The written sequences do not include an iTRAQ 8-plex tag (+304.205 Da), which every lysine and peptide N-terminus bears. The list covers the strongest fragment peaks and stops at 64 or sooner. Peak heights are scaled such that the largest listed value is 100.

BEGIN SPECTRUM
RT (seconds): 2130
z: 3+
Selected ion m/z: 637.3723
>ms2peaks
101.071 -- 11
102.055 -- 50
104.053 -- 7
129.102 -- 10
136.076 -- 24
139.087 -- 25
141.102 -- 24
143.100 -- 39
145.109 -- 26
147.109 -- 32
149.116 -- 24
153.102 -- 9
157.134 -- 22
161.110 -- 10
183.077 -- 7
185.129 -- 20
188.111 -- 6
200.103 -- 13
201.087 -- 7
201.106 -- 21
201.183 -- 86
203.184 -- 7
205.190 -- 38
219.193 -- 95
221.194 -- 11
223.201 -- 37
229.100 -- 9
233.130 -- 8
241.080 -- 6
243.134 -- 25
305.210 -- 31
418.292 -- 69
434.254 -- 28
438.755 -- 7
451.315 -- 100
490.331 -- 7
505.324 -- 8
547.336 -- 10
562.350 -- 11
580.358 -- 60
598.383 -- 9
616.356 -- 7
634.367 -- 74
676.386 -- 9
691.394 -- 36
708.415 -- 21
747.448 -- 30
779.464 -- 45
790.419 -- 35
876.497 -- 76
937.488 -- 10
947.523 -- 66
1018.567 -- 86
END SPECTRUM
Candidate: ISELEAALAQEK
Estimated probability: 99%
Modifications: only the fixed ones; Formula: C70[13C]14H144N20[15N]2O27; Precursor mass error: -1.6 ppm; Cleavages seen: 10 of 11; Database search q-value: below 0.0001; Observed mass: 1909.095 Da; Residues whose order the peaks leave open: L8-A9
Interpreted peaks:
m/z 451.315: y1
m/z 580.358: y2
m/z 708.415: y3
m/z 418.292: b1
m/z 505.324: b2
m/z 634.367: b3
m/z 747.448: b4
m/z 876.497: b5
m/z 947.523: b6
m/z 1018.567: b7
m/z 562.350: y2-H2O
m/z 691.394: y3-NH3
m/z 616.356: b3-H2O
m/z 157.134: int AL-CO
m/z 183.077: int EA-H2O
m/z 185.129: int AL
m/z 200.103: int AQ
m/z 201.087: int EA
m/z 243.134: int EL
m/z 101.071: imm Q
m/z 102.055: imm E
m/z 305.210: intact tag

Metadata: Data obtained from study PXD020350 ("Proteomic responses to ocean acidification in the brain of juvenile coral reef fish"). The sample originates from Acanthochromis polyacanthus. Sample conditions: material: whole brain; time: juvenile, 5 weeks old; extract: protein, tryptic peptides, SCX fractionated; mixed channels: control and elevated CO2 (short-term, long-term, inter-generational) for sensitive and tolerant parental phenotypes. The digestion used trypsin. Note that the instrument was Q Exactive HF.